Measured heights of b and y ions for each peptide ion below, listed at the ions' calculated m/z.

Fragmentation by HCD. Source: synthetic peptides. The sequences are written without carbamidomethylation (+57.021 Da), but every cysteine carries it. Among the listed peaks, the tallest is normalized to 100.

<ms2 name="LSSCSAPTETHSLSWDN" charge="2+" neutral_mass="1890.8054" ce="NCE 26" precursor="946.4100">
<m_z>1691.697 1644.732 1604.665 1458.653 1444.634 1371.621 1357.602 1286.565 1258.537 1189.512 1171.505 1088.464 959.422 933.398 889.868 880.383 858.374 846.352 822.870 804.356 802.836 729.830 722.821 721.315 686.314 679.305 643.786 606.255 535.218 521.199 448.186 434.167 248.088 201.123</m_z>
<I>2 2 3 10 19 12 19 100 4 5 7 4 8 1 3 15 5 9 3 1 4 2 1 2 1 2 4 13 2 6 3 7 10 4</I>
<ion>"y15" "b15" "y14" "b14" "y13" "b13" "y12" "y11" "b12" "y10" "b11" "y9" "y8" "b9" "y16²⁺" "b16²⁺" "y7" "y15²⁺" "b15²⁺" "b8" "y14²⁺" "b14²⁺" "y13²⁺" "y6" "b13²⁺" "y12²⁺" "y11²⁺" "b6" "b5" "y4" "b4" "y3" "y2" "b2"</ion>
</ms2>

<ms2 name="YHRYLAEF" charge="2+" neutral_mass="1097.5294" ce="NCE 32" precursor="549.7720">
<m_z>935.473 933.458 804.415 798.414 733.378 620.294 468.240 467.233 457.231 402.711 367.193 310.651 301.130 166.086</m_z>
<I>8 55 66 45 36 14 35 41 17 42 27 8 24 100</I>
<ion>"y7" "b7" "b6" "y6" "b5" "b4" "y7²⁺" "b7²⁺" "b3" "b6²⁺" "b5²⁺" "b4²⁺" "b2" "y1"</ion>
</ms2>

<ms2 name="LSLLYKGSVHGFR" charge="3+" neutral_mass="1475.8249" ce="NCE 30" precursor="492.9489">
<m_z>1050.548 961.572 887.485 862.503 759.390 702.368 682.378 638.862 615.336 582.320 525.778 516.268 444.246 427.292 380.198 379.209 322.187 314.207 308.172 258.638 201.123 175.119</m_z>
<I>20 2 34 2 100 10 67 50 71 58 73 28 58 2 17 37 2 26 2 22 52 10</I>
<ion>"y9" "b9" "y8" "b8" "y7" "y6" "y12²⁺" "y11²⁺" "y5" "y10²⁺" "y9²⁺" "y4" "y8²⁺" "b4" "y7²⁺" "y3" "y2" "b3" "y5²⁺" "y4²⁺" "b2" "y1"</ion>
</ms2>

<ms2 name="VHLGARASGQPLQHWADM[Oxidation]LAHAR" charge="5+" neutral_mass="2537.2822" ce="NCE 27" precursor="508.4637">
<m_z>781.388 730.364 676.320 657.992 612.291 608.980 594.336 570.638 567.336 543.761 521.261 484.932 454.252 451.216 450.721 408.529 383.215 357.689 350.219 246.156 237.135 192.111</m_z>
<I>20 18 14 40 39 51 12 10 12 44 26 18 43 14 26 26 71 12 22 12 100 11</I>
<ion>"y13²⁺" "y20³⁺" "y11²⁺" "b18³⁺" "y10²⁺" "b17³⁺" "b12²⁺" "b16³⁺" "y5" "y9²⁺" "y13³⁺" "b14³⁺" "y4" "y11³⁺" "y8²⁺" "y10³⁺" "y3" "y6²⁺" "b3" "y2" "b2" "y3²⁺"</ion>
</ms2>

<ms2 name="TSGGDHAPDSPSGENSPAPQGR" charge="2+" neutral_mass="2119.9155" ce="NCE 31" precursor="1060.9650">
<m_z>1664.678 1566.714 1495.677 1283.597 1196.565 1109.449 1012.481 966.925 955.459 925.365 852.390 838.333 826.417 748.342 712.374 626.253 625.342 555.216 457.252 418.157 232.140 175.119</m_z>
<I>6 19 100 42 31 2 4 4 3 6 15 16 10 4 8 92 20 36 24 3 7 3</I>
<ion>"b18" "y16" "y15" "y13" "y12" "b12" "y10" "y20²⁺" "y9" "b10" "y17²⁺" "b9" "y8" "y15²⁺" "y7" "b7" "y6" "b6" "y4" "b5" "y2" "y1"</ion>
</ms2>

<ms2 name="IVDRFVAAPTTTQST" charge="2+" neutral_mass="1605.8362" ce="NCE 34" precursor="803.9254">
<m_z>1400.753 1394.691 1272.695 1171.647 1070.599 969.552 872.499 806.389 801.462 735.352 730.425 631.356 586.327 537.251 535.803 484.288 436.753 436.204 335.156 328.187 213.160 207.098 120.066</m_z>
<I>3 1 6 6 13 1 100 2 38 10 16 7 2 1 1 10 2 2 4 1 2 5 6</I>
<ion>"b13" "y13" "b12" "b11" "b10" "b9" "b8" "y8" "b7" "y7" "b6" "b5" "b11²⁺" "y5" "b10²⁺" "b4" "b8²⁺" "y4" "y3" "b3" "b2" "y2" "y1"</ion>
</ms2>